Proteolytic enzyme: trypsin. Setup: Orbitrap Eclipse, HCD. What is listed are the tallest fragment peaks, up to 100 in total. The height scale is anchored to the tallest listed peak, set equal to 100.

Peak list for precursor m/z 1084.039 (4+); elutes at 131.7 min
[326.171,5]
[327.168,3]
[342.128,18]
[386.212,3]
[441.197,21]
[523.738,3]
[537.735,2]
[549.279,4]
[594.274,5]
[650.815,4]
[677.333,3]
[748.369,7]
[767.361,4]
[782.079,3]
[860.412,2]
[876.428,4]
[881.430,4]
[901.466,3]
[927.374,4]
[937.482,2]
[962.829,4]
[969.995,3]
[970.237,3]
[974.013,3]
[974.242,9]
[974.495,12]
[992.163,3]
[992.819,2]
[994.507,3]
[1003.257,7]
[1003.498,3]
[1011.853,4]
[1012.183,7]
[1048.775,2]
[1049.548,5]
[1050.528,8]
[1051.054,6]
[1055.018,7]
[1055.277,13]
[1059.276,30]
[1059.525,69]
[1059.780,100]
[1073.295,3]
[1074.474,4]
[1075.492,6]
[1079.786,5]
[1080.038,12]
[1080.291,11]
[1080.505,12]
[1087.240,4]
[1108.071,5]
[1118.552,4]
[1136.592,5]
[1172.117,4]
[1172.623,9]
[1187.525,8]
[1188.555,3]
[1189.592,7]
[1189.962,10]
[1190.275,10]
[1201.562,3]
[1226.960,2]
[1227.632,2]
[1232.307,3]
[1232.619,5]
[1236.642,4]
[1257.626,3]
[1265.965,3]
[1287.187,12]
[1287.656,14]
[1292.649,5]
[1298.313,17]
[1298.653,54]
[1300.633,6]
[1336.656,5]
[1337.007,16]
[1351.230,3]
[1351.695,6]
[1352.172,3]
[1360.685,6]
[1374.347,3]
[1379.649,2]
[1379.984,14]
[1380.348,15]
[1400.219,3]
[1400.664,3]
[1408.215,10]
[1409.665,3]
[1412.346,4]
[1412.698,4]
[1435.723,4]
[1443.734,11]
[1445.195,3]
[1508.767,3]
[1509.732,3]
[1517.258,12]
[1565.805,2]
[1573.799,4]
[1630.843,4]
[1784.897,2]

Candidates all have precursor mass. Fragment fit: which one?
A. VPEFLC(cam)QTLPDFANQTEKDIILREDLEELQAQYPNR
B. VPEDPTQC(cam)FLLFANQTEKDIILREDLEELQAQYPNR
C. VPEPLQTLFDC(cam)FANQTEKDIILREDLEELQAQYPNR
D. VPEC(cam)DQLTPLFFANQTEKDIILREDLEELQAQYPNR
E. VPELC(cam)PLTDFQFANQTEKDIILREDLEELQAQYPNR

Best fit: B
b and y ions matched: 21 for A, 32 for B, 21 for C, 20 for D and 20 for E.

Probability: 0.99
Fragment matches:
- y3, 386.212
- y4, 549.279
- y5, 677.333
- y6, 748.369
- y7, 876.428
- y9, 1118.552
- y11, 1360.685
- y15++, 937.482
- y18++, 1108.071
- y19++, 1172.117
- y20++, 1236.642
- y21++, 1287.187
- y23++, 1408.215
- y24++, 1443.734
- y24+++, 962.829
- y25++, 1517.258
- y25+++, 1011.853
- y26++, 1573.799
- y26+++, 1049.548
- y27+++, 1087.240
- y29+++, 1189.592
- y30+++, 1232.307
- y31+++, 1265.965
- y32+++, 1298.313
- y33+++, 1336.656
- y35++++, 1059.276
- b3, 326.171
- b4, 441.197
- b7, 767.361
- b8, 927.374
- b9, 1074.474
- b10, 1187.525
- b11, 1300.633
- y20-H2O++, 1227.632
- y25-NH3++, 1508.767
- b30-NH3++, 1784.897
- parent-NH3++++, 1079.786
- internal PTQ, 327.168
- internal PED, 342.128
- y25+++ isotope, 1012.183
- y35++++ isotope, 1059.525
- y35++++ 2nd isotope, 1059.780
- parent-NH3++++ isotope, 1080.038
- parent-NH3++++ 2nd isotope, 1080.291
- y19++ isotope, 1172.623
- y32+++ isotope, 1298.653